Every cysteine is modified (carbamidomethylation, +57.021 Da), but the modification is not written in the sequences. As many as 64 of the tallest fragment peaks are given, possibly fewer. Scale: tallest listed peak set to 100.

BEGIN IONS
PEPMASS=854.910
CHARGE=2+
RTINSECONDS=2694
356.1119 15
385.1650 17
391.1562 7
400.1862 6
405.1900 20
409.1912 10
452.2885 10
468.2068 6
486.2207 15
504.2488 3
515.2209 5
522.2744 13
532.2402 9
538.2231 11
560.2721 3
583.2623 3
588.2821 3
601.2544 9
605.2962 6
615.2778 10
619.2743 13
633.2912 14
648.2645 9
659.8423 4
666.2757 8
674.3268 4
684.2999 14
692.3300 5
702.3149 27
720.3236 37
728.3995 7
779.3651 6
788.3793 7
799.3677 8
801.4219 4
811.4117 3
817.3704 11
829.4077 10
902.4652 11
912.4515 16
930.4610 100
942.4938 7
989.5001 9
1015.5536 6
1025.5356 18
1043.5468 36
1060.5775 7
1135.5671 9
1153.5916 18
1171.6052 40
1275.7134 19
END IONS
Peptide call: TPTADFSPILQFEQD (confident)
Mods: none
Formula: C77H113N17O27
Bonds covered: 7 of 14
Neutral mass: 1707.805 Da
Order not fixed by the main ion series: T1-D5, F12-D15
Fragment ions: y5 at 666.28 | y6 at 779.37 | y8 at 989.50 | b5 at 486.22 | b6 at 633.29 | b7 at 720.32 | b8 at 817.37 | b9 at 930.46 | b10 at 1043.55 | b11 at 1171.61 | y5-H2O at 648.26 | b5-H2O at 468.21 | b6-H2O at 615.28 | b7-H2O at 702.31 | b8-H2O at 799.37 | b9-H2O at 912.45 | b10-H2O at 1025.54 | b11-H2O at 1153.59 | a6 at 605.30 | a7 at 692.33 | a9 at 902.47 | a10 at 1015.55 | PILQ internal at 452.29 | PTADF internal at 532.24 | PTADFS internal at 619.27 | PILQFE internal at 728.40

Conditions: Sampled organism(s): Arabidopsis thaliana. Sample conditions: strain: Col-0; time: 2.5 weeks growth; medium: soil, 16 hour photoperiod. The sample was digested using trypsin. Note that the instrument was Q Exactive.